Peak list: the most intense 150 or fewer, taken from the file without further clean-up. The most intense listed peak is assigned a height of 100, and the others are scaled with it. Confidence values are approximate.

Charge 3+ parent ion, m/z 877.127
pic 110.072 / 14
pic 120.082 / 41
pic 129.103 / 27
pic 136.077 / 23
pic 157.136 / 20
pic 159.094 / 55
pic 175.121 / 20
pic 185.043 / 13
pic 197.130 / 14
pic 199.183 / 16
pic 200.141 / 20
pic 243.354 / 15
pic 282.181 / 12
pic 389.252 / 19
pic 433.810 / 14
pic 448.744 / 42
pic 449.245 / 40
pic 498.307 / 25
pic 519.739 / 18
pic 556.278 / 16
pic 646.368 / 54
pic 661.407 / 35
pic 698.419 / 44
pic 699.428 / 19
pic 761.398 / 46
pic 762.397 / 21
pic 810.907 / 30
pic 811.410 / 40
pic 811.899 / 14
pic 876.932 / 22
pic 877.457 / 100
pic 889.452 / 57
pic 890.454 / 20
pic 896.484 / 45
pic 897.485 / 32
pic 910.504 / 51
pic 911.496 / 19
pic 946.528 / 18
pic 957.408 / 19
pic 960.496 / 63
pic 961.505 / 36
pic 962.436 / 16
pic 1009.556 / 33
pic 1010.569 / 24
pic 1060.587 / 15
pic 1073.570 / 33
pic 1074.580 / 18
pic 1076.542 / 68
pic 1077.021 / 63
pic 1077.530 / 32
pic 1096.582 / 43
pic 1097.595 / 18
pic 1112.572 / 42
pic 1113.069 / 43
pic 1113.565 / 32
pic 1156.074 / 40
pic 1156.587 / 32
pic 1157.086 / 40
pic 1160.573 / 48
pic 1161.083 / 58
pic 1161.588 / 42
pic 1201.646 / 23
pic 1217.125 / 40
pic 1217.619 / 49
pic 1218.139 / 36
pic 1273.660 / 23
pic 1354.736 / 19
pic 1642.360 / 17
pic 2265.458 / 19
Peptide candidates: {"NRHFLLDIPGDGSFNGDLPYLLR": 0.90}
Molecular formula: C120H181N33O34
Calculated monoisotopic mass: 2628.3449 Da
Explained intensity: 19%
Backbone bonds with an ion: 7 of 22
Source protein: Elongation factor G (C3Y92_19550, A0A4P6HPS9)
Residues: 73-95
Annotation: 175.121 [y1], 661.407 [y5], 946.528 [y8], 1060.587 [y9], 810.907 [y15^2+], 136.077 [b2^2+], 896.484 [b7], 448.744 [b7^2+], 1009.556 [b8], 110.072 [imm. H], 120.082 [imm. F], 449.245 [b7^2+ iso1], 811.410 [y15^2+ iso1], 897.485 [b7 iso1]
Probable co-eluting peptide: RLLDSIPDWVSPGSNRNEDPALIAQDWATIR/4 at m/z 877.20, with 389.252 [y3], 498.307 [b4], 646.368 [y5], 698.419 [b6], 761.398 [y6], 889.452 [y7], 910.504 [b8], 960.496 [y8], 1096.582 [b9]

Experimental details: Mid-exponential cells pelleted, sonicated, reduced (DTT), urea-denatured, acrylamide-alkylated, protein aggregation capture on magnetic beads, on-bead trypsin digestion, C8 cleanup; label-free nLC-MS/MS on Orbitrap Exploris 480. Protease for the digest: trypsin. These are HCD spectra acquired on Orbitrap Exploris 480.